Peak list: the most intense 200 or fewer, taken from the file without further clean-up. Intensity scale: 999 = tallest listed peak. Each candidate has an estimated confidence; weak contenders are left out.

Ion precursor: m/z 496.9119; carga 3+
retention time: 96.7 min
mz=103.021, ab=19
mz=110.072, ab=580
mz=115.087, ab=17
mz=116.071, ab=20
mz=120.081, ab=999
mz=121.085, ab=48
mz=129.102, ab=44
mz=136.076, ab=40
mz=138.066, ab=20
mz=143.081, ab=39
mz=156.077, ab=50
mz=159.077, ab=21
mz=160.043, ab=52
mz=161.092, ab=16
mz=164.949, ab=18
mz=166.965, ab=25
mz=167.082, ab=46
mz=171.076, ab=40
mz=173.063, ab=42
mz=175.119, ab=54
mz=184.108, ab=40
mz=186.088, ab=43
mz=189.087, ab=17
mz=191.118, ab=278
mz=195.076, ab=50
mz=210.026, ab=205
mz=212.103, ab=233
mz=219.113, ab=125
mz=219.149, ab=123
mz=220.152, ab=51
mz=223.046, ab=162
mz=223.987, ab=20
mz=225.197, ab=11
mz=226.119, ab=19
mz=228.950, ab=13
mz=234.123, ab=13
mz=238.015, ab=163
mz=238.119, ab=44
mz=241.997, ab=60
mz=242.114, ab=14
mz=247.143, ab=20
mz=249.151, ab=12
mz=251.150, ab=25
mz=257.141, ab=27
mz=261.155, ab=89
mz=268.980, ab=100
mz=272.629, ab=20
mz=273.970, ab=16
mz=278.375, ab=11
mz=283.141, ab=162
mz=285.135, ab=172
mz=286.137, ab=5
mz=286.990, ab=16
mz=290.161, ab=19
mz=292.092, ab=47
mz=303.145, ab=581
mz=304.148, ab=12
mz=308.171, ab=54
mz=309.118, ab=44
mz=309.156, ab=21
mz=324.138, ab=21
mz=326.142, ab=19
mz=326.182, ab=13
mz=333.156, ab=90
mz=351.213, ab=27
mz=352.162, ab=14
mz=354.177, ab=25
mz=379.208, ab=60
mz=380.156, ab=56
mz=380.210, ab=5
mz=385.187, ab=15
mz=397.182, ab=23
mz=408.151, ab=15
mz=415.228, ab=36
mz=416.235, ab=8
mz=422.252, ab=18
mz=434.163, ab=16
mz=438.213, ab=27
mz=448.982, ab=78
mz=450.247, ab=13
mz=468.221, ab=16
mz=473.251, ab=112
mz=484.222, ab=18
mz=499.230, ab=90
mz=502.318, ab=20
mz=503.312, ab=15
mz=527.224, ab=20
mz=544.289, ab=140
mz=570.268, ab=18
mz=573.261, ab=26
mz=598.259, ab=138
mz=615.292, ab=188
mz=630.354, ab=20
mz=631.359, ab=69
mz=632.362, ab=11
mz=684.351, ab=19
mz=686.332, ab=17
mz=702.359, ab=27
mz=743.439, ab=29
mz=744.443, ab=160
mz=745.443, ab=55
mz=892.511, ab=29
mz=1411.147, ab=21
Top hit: FANPNAATSAAGIHF
Certainty: very strong
Not ruled out: none in contention
Mods: none | Formula: C67H97N19O20 | Bond coverage: 9 of 14 | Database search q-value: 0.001
Peaks accounted for:
mz,ion
303.145,y2
473.251,y4
544.289,y5
308.171,y6^2
702.359,y7
219.113,b2
333.156,b3
615.292,b6
686.332,b7
285.135,y2-18
684.351,y7-18
527.224,b5-17
598.259,b6-17
191.118,a2
115.087,internal AA-28
143.081,internal AA
159.077,internal SA
161.092,internal TS-28
171.076,internal TS-18
184.108,internal NP-28
186.088,internal AN
189.087,internal TS
212.103,internal NP
251.150,internal IH
283.141,internal ANP
354.177,internal PNAA
379.208,internal AGIH
397.182,internal ANPN
110.072,immonium H
120.081,immonium F
121.085,immonium F isotope
286.137,y2-18 isotope
304.148,y2 isotope
380.210,internal AGIH isotope

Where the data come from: Digestion protease: trypsin. Mass spectrometer used: Q Exactive HF.